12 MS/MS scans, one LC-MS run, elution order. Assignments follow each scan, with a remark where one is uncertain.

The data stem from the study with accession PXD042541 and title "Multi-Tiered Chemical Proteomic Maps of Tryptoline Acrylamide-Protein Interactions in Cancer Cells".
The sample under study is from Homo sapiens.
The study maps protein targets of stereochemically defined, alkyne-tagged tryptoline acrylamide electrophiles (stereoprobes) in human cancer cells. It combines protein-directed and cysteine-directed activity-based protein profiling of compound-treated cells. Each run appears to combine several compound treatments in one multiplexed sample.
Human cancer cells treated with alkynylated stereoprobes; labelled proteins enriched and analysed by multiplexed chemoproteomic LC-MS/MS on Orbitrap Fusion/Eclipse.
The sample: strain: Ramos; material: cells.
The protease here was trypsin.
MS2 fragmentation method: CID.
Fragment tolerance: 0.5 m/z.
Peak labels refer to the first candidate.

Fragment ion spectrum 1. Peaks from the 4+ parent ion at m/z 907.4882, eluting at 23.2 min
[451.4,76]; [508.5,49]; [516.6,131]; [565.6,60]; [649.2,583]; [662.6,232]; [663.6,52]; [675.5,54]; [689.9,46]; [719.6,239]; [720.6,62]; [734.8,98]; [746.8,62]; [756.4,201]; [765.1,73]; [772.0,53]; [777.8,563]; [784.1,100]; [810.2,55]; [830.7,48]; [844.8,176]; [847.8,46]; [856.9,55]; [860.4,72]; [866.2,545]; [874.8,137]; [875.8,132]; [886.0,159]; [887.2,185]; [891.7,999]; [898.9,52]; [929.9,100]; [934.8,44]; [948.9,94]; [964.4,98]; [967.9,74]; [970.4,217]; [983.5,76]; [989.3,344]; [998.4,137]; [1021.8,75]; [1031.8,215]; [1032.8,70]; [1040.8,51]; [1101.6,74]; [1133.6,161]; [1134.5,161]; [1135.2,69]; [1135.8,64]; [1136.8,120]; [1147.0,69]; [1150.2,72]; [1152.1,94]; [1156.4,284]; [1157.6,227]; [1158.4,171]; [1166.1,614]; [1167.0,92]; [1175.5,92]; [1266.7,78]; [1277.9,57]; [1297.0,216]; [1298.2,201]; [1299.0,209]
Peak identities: 451.4: y1, 508.5: y2, 565.6: y3, 662.6: y4, 719.6: y5, 847.8: y6, 934.8: y7, 1031.8: y8, 516.6: y8++, 1297.0: y11, 649.2: y11++, 929.9: y13++, 998.4: y14++, 1147.0: y17++, 1175.5: y18++, 784.1: y18+++, 675.5: b3, 874.8: b5, 1021.8: b6, 1277.9: b8, 734.8: b14+++, 1166.1: b15++, 777.8: b15+++, 866.2: b18+++, 830.7: y6-NH3, 989.3: b22+++ or y14-H2O++, 663.6: y4 isotope, 720.6: y5 isotope, 1032.8: y8 isotope, 1298.2: y11 isotope
Plausible peptides:
1. (+304.21)-LQEAQM(+15.99)QQGPEAHK(+304.21)EPPAPSQGPGGK(+304.21) picked at isotope +1 (confidence 85%)
2. (+304.21)-LQEAQMQQGPEAH(+15.99)K(+304.21)EPPAPSQGPGGK(+304.21) picked at isotope +1 (confidence 5%)
3. (+304.21)-LQEAQMQQGP(+15.99)EAHK(+304.21)EPPAPSQGPGGK(+304.21) picked at isotope +1 (confidence 5%)
The fragments leave the site open.
Mods: a TMTpro tag on the N-terminus, oxidation on M6, a TMTpro tag on K14 and a TMTpro tag on K26 | Chemical formula: C138[13C]21H256N38[15N]6O49S | Calculated monoisotopic mass: 3624.9140 Da | Intensity explained: 52% | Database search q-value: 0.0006 | Order not fixed by the main ion series: L1-E3, A4-Q5, P10-A12, P16-A18

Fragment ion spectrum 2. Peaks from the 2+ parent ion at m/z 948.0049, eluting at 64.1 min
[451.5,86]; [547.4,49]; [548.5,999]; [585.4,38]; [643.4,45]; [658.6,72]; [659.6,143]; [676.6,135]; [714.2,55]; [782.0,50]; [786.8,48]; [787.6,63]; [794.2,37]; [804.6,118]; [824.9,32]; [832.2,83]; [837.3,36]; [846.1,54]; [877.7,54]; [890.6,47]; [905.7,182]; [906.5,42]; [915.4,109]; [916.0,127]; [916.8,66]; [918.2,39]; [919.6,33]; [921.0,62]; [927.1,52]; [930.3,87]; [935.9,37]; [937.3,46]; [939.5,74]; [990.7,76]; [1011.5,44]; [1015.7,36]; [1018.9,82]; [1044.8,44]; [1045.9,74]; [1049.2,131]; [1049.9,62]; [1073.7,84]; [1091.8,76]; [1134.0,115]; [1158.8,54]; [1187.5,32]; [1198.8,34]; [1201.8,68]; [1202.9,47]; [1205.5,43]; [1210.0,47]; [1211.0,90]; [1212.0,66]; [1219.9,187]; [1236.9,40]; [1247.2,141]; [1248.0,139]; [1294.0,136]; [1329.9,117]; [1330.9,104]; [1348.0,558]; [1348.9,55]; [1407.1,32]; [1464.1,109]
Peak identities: 451.5: y1, 548.5: y2, 676.6: y3, 804.6: y4, 905.7: y5, 1018.9: y6, 1134.0: y7, 1294.0: y8, 1407.1: y9, 1464.1: y10, 846.1: y12++, 877.7: b8, 990.7: b9, 1091.8: b10, 1219.9: b11, 1348.0: b12, 658.6: y3-H2O, 659.6: y3-NH3, 786.8: y4-H2O, 787.6: y4-NH3, 1073.7: b10-H2O, 1201.8: b11-H2O, 1329.9: b12-H2O, 1348.9: b12 isotope
Plausible peptides:
1. FGQVGLC(+57.02)DLTQQPK(+304.21) (confidence 99%)
Mods: carbamidomethylation on C7 and a TMTpro tag on K14 | Chemical formula: C77[13C]7H136N20[15N]2O25S | Calculated monoisotopic mass: 1893.9943 Da | Precursor error: +0.5 ppm | Intensity explained: 60% | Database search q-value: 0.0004 | Order not fixed by the main ion series: F1-G2, Q3-V4

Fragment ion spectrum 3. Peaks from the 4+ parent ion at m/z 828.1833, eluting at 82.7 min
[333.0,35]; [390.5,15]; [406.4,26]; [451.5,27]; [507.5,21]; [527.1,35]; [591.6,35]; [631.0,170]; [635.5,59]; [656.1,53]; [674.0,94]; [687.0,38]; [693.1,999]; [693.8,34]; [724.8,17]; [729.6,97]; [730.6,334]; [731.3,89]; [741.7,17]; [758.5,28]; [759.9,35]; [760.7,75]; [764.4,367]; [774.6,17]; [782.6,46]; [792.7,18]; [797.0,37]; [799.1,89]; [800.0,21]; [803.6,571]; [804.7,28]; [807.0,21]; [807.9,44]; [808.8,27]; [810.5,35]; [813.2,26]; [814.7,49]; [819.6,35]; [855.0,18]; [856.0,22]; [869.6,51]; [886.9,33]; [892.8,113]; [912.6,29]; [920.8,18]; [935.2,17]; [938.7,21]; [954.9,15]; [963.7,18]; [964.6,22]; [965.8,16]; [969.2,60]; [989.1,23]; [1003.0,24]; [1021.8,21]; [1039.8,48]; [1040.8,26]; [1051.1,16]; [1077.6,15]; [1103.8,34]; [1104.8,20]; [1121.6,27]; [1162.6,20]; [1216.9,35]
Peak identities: 451.5: y1, 729.6: y10++, 631.0: y11+++, 674.0: y12+++, 693.1: y13+++, 730.6: y14+++, 764.4: y15+++, 892.8: y18+++, 406.4: b1, 507.5: b2, 635.5: b3, 782.6: b4, 869.6: b5, 1121.6: b7
Plausible peptides:
1. (+304.21)-TTQFSC(+47.98)TLGEK(+304.21)FEETTADGRK(+304.21) (confidence 85%)
Mods: a TMTpro tag on the N-terminus, trioxidation on C6, a TMTpro tag on K11 and a TMTpro tag on K21 | Chemical formula: C123[13C]21H232N30[15N]6O49S | Calculated monoisotopic mass: 3308.7016 Da | Precursor error: +0.7 ppm | Intensity explained: 54% | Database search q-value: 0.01 | Order not fixed by the main ion series: F12-R20

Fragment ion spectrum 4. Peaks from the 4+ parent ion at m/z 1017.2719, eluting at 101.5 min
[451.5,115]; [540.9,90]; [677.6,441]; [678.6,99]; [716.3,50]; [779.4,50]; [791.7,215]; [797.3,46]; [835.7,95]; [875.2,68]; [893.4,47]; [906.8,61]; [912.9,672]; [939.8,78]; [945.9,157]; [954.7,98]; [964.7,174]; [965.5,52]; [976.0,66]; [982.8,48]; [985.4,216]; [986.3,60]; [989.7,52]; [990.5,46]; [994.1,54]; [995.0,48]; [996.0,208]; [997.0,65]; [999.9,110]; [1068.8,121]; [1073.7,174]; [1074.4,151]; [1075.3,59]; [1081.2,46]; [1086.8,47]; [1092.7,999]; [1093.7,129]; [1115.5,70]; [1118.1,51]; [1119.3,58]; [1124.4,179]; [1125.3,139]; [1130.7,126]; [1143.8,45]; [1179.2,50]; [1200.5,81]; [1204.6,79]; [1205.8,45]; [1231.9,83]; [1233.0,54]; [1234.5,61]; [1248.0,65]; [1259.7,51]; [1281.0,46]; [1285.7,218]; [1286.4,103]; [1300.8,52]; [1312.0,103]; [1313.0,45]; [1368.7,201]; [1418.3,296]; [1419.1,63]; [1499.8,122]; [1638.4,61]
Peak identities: 451.5: y1, 677.6: y3, 791.7: y4, 954.7: y5, 1068.8: y6, 1231.9: y7, 540.9: b4++, 835.7: b9++, 893.4: b10++, 1073.7: b13++, 1124.4: b14++, 1204.6: b15++, 1248.0: b16++, 1368.7: b18++, 1418.3: b19++, 1499.8: b20++, 1638.4: b22++, 678.6: y3 isotope, 1233.0: y7 isotope
Plausible peptides:
1. (+304.21)-TK(+304.21)LEPESYLDDM(+15.99)VTC(+57.02)SQ(+0.98)IVYNYNPEK(+304.21) (confidence 25%)

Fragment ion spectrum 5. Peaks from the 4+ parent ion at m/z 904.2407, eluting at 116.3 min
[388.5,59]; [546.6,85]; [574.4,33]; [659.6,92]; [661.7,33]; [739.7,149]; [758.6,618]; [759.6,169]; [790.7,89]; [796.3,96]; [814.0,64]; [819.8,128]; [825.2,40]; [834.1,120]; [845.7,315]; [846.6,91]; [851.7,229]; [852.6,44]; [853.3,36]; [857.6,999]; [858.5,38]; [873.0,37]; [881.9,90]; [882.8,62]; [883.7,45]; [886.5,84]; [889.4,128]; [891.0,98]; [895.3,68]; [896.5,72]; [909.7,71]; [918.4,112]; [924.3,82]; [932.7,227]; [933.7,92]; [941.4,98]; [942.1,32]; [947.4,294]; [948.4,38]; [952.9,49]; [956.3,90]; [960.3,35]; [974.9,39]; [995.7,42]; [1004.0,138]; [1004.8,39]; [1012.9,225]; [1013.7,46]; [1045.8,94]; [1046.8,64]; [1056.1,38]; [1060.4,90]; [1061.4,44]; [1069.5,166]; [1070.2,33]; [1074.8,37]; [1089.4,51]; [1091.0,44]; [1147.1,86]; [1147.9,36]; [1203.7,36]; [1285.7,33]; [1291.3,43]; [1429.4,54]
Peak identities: 661.7: y6, 758.6: y7, 845.7: y8, 932.7: y9, 1045.8: y10, 739.7: y11++, 796.3: y12++, 1089.4: y17++, 1147.1: y18++, 834.1: b15++, 956.3: b17++, 1012.9: b18++, 1069.5: b19++, 857.6: b20+++, 924.3: b22+++, 659.6: b6-NH3, 825.2: b15-H2O++, 881.9: b16-H2O++, 1060.4: b19-H2O++, 759.6: y7 isotope, 846.6: y8 isotope, 933.7: y9 isotope, 1046.8: y10 isotope
Plausible peptides:
1. IITHPNFNGNTLDNDIMLIK(+304.21)LSSPATLNSR (confidence 90%)
Mods: a TMTpro tag on K20 | Chemical formula: C152[13C]7H262N42[15N]2O49S | Calculated monoisotopic mass: 3612.9259 Da | Precursor error: +2.2 ppm | Intensity explained: 59% | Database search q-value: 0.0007 | Order not fixed by the main ion series: I1-L12, N14-D15, I16-M17, A25-R30

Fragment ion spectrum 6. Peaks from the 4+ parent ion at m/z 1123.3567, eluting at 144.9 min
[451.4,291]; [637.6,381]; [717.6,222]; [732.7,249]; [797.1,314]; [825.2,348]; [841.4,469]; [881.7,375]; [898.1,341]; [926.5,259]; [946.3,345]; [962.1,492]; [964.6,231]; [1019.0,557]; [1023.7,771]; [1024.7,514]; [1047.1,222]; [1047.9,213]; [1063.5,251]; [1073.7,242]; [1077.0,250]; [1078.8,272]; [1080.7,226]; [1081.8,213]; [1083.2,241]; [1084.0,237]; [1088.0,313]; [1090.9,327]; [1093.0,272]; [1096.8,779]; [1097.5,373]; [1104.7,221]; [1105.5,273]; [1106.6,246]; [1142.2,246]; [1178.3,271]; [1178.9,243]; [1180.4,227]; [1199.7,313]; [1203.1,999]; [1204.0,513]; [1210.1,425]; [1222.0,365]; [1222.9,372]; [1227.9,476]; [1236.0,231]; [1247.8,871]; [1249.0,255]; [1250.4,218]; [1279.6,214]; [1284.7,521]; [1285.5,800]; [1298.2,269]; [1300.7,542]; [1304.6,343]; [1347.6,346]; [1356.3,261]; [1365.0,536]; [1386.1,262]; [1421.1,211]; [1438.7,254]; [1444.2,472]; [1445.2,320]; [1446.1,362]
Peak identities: 451.4: y1, 637.6: y3, 1105.5: y7, 962.1: y11++, 1199.7: y15++, 1365.0: y18++, 1421.1: y19++, 717.6: b10++, 825.2: b12++, 881.7: b13++, 946.3: b14++, 1047.1: b16++, 1104.7: b17++, 1178.3: b18++, 1227.9: b19++, 1096.8: b23+++
Plausible peptides:
1. (+304.21)-RTEEGISNEISQLESDDFVIC(+57.02)QK(+304.21)PLELLGEK(+304.21) picked at isotope +1 (confidence 80%)
2. (+304.21)-RTEEGISNEISQLESDDFVIC(+57.02)Q(+0.98)K(+304.21)PLELLGEK(+304.21) (confidence 5%)
Deamidation and a 13C precursor both add about 1 Da.

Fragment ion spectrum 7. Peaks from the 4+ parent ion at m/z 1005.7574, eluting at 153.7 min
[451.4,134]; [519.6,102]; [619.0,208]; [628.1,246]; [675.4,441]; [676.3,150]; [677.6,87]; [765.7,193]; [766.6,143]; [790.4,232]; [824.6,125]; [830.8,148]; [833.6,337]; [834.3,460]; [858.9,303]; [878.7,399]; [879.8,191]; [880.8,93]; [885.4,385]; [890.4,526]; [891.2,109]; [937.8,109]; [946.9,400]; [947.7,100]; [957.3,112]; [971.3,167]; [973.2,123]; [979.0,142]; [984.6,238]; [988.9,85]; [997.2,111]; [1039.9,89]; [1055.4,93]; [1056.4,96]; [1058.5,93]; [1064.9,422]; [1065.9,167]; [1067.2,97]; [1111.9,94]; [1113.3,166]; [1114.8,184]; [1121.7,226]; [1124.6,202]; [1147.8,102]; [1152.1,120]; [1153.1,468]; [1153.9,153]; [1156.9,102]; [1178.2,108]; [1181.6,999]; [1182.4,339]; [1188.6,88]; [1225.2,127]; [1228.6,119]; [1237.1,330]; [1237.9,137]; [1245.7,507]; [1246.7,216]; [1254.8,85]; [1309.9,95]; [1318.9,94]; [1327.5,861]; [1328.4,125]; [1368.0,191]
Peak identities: 451.4: y1, 790.4: y10++, 833.6: y11++, 890.4: y12++, 946.9: y13++, 1067.2: y15++, 1153.1: y17++, 1181.6: y18++, 1245.7: y19++, 1327.5: y20++, 885.4: y20+++, 519.6: b2, 765.7: b4, 878.7: b5, 1254.8: b8, 1368.0: b9, 1064.9: b16++, 1121.7: b17++, 1178.2: b18++, 1056.4: b16-H2O++, 879.8: b5 isotope
Plausible peptides:
1. (+304.21)-DVDMLC(+57.02)DTLYQGGN(+0.98)QLLLSDQELTEQFHK(+304.21) (confidence 65%)
2. (+304.21)-DVDMLC(+57.02)DTLYQGGNQ(+0.98)LLLSDQELTEQFHK(+304.21) (confidence 10%)
3. (+304.21)-DVDMLC(+57.02)DTLYQGGNQLLLSDQ(+0.98)ELTEQFHK(+304.21) (confidence 5%)

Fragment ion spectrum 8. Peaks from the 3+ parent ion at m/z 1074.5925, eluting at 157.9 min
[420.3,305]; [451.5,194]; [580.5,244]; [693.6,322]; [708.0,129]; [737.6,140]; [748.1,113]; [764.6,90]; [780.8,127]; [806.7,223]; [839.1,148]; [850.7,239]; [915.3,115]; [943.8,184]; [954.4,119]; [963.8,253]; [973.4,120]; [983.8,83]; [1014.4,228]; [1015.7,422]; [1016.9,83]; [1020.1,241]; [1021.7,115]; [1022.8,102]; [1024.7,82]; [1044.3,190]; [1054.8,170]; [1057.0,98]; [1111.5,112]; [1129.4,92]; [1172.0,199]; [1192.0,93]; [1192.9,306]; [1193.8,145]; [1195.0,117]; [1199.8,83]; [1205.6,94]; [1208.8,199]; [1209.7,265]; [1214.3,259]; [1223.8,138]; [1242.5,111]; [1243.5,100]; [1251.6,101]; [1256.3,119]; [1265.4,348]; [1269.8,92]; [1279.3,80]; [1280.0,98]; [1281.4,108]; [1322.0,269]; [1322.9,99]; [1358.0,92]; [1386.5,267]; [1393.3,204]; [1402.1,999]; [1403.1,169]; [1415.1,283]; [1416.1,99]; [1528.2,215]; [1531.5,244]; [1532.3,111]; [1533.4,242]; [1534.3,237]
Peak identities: 451.5: y1, 580.5: y2, 693.6: y3, 806.7: y4, 943.8: y5, 1172.0: y7, 1358.0: y9, 1415.1: y10, 1528.2: y11, 764.6: y11++, 915.3: y14++, 1015.7: y16++, 1402.1: y23++, 420.3: b1, 737.6: b4, 850.7: b5, 963.8: b6, 1192.9: b8, 1280.0: b9, 1208.8: b20++, 1265.4: b21++, 1322.0: b22++, 1386.5: b23++, 1054.8: y6-H2O, 1193.8: b8 isotope, 1416.1: y10 isotope
Plausible peptides:
1. (+304.21)-N(+0.98)GFLLLNDSNTTVLGGEVEHLIEK(+304.21) (confidence 95%)
Mods: a TMTpro tag on the N-terminus, deamidation on N1 and a TMTpro tag on K24 | Chemical formula: C131[13C]14H235N31[15N]4O46 | Calculated monoisotopic mass: 3220.7477 Da | Precursor error: +2.5 ppm | Intensity explained: 55% | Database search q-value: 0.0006 | Order not fixed by the main ion series: G2-L4, N7-D8, T11-V13, G16-E17, V18-E19

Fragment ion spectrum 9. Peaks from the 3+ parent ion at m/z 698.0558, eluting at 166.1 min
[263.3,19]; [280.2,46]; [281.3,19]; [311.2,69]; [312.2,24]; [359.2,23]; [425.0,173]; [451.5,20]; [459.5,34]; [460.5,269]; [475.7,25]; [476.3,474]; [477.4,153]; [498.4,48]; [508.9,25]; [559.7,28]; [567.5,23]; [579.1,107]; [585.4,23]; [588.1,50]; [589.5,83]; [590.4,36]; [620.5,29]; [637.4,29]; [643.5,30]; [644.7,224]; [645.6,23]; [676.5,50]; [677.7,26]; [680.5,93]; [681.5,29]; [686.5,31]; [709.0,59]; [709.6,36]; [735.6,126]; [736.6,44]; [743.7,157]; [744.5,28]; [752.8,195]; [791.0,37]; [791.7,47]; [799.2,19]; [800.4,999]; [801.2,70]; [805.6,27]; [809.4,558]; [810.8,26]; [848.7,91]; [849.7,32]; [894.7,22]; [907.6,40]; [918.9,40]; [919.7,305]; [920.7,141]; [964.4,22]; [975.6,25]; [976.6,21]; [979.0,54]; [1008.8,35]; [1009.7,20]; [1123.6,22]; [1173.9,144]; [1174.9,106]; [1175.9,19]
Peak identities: 280.2: y2, 476.3: y4, 589.5: y5, 676.5: y6, 805.6: y7, 975.6: y9, 1173.9: y11, 735.6: b4, 848.7: b5, 425.0: b5++, 919.7: b6, 460.5: b6++, 588.1: b9++, 644.7: b10++, 709.0: b11++, 752.8: b12++, 809.4: b13++, 579.1: b9-H2O++, 743.7: b12-H2O++, 800.4: b13-H2O++, 477.4: y4 isotope, 590.4: y5 isotope, 736.6: b4 isotope, 849.7: b5 isotope, 920.7: b6 isotope
Plausible peptides:
1. (+304.21)-SITEIAPTGIESLPVNF (confidence 99%)
Mods: a TMTpro tag on the N-terminus | Chemical formula: C89[13C]7H155N19[15N]2O30 | Calculated monoisotopic mass: 2091.1424 Da | Precursor error: +1.5 ppm | Intensity explained: 77% | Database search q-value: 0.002 | Order not fixed by the main ion series: S1-E4, P7-T8, P14-V15, N16-F17

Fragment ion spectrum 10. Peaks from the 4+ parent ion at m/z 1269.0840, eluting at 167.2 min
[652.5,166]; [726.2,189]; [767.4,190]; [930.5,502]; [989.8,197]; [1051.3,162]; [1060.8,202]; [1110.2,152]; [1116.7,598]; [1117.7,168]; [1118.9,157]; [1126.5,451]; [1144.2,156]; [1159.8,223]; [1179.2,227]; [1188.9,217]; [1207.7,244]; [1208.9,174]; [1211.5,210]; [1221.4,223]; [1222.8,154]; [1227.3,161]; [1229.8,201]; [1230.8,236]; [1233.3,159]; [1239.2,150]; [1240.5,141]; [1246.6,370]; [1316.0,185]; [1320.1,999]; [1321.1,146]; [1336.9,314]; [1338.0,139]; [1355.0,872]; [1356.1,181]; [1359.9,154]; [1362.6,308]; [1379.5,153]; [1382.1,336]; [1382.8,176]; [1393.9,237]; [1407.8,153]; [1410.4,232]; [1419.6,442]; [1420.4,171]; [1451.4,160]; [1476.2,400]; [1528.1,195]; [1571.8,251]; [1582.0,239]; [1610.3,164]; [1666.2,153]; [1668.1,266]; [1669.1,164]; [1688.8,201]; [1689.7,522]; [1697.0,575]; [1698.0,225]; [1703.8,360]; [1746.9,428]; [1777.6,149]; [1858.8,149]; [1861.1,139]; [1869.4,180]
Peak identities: 652.5: y5, 767.4: y6, 930.5: y7, 1116.7: y8, 1229.8: y9, 1419.6: y20++, 1476.2: y21++, 1689.7: y25++, 1746.9: y26++, 1362.6: y32+++, 989.8: b6, 1060.8: b7, 1207.7: b8, 1336.9: b9, 1393.9: b10, 726.2: b11++, 1582.0: b12, 1697.0: b13, 1858.8: b28++, 1355.0: b23++ or y19++, 1117.7: y8 isotope, 1338.0: b9 isotope, 1698.0: b13 isotope
Plausible peptides:
1. (+304.21)-APSENWAM(+15.99)EGGMDPESLLEGDDGK(+304.21)TYFYQ(+0.98)LWYDQDYAR (confidence 45%)

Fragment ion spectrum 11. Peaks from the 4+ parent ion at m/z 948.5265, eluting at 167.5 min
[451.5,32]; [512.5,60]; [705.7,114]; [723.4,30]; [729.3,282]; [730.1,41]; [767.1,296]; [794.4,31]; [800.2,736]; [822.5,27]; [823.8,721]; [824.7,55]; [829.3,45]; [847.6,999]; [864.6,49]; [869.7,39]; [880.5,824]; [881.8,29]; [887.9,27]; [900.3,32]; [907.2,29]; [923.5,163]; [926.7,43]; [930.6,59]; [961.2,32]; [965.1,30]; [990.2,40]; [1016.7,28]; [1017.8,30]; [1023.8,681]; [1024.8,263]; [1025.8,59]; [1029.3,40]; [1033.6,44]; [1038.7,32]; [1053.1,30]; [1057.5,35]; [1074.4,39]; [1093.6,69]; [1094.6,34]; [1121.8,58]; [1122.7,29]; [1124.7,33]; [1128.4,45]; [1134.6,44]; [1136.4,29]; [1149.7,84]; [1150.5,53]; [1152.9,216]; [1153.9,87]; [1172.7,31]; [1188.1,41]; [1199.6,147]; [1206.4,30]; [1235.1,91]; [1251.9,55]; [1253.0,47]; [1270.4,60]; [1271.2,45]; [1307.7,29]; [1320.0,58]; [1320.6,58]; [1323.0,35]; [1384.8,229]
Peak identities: 1023.8: y11, 1152.9: y12, 1093.6: b19++, 1199.6: b21++, 1235.1: b22++, 1384.8: b25++, 1134.6: y12-H2O, 1024.8: y11 isotope, 1153.9: y12 isotope
Plausible peptides:
1. (+304.21)-GQ(+0.98)PAPQPLHTLVLAAEEGALVAAVEPGPLADGAAVR (confidence 30%)
2. (+304.21)-GQPAPQPLHTLVLAAEEGALVAAVEPGPLADGAAVR picked at isotope +1 (confidence 30%)
3. (+304.21)-GQPAPQ(+0.98)PLHTLVLAAEEGALVAAVEPGPLADGAAVR (confidence 25%)

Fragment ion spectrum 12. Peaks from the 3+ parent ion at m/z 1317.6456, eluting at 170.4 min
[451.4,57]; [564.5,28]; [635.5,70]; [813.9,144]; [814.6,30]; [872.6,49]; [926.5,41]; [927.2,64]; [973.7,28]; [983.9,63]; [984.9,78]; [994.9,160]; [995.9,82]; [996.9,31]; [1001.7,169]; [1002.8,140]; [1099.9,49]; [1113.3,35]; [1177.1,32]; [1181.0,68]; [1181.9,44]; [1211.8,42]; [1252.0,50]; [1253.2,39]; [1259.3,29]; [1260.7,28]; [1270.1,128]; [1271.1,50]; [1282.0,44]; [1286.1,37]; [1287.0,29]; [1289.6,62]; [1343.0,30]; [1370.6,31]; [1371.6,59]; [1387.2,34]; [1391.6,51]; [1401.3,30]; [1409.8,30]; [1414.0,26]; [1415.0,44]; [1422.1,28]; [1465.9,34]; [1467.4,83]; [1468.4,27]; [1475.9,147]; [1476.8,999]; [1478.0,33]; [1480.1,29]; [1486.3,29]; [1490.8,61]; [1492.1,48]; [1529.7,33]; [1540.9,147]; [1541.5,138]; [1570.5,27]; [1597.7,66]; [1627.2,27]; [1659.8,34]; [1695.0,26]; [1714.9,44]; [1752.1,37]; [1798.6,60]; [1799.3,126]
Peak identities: 451.4: y1, 564.5: y2, 635.5: y3, 994.9: y6, 1181.0: y8, 1252.0: y9, 1270.1: y20++, 1475.9: y24++, 872.6: b8, 1001.7: b9, 1211.8: b11, 1414.0: b13, 813.9: y12++ or b15++, 995.9: y6 isotope, 1181.9: y8 isotope, 1253.2: y9 isotope
Plausible peptides:
1. GWIPASFLEPLDSPDETEDPEPNYAGEPYVAIK(+304.21) (confidence 90%)
Mods: a TMTpro tag on K33 | Chemical formula: C175[13C]7H265N37[15N]2O59 | Calculated monoisotopic mass: 3949.9110 Da | Precursor error: +1.0 ppm | Intensity explained: 28% | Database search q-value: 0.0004 | Order not fixed by the main ion series: G1-L8, P10-L11, D12-S13, P14-Y24, G26-E27, P28-V30